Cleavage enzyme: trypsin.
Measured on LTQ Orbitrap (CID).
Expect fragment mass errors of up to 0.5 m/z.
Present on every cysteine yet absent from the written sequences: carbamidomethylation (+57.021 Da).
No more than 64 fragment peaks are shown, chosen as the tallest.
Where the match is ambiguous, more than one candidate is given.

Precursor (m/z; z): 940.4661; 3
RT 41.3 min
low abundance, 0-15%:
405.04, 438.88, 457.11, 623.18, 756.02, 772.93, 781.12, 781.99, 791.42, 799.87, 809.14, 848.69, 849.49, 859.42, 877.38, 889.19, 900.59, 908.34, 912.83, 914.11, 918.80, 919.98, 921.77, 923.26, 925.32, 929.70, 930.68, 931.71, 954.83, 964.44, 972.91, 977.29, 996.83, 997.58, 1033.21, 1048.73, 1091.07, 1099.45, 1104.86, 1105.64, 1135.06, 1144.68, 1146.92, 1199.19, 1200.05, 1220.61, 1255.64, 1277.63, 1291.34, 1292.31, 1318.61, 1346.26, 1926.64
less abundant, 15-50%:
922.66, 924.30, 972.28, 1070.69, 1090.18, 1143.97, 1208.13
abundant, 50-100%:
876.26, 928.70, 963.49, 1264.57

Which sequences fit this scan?
1) QYIQFFDTTLRDGEQTPGVNFNTK (99%)

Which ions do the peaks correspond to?
405.04 b3 | 438.88 y8^2+ | 623.18 y5 | 756.02 b12-18^2+ | 772.93 y14-18^2+ | 781.99 y14^2+ | 809.14 b6-18 | 848.69 b14-18^2+ | 859.42 y8-17 | 876.26 y8 | 877.38 y8 13C | 889.19 y16^2+ | 912.83 b15-18^2+ | 921.77 b15^2+ | 924.30 b7-18 | 930.68 y17-18^2+ or y17-17^2+ | 963.49 b16-18^2+ | 972.28 b16^2+ | 977.29 y9 | 996.83 y18^2+ | 1070.69 y19^2+ | 1090.18 b19-18^2+ | 1105.64 y10 | 1135.06 y20-18^2+ | 1143.97 y20^2+ | 1146.92 b20-18^2+ | 1199.19 y21-18^2+ | 1208.13 y21^2+ | 1220.61 b21-18^2+ | 1255.64 y22-18^2+ | 1264.57 y22^2+ | 1277.63 b22-18^2+ | 1291.34 y12 | 1292.31 y12 13C | 1346.26 y23^2+

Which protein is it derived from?
2-isopropylmalate synthase (leuA, A0A2T5IAV5), residues 5 to 28.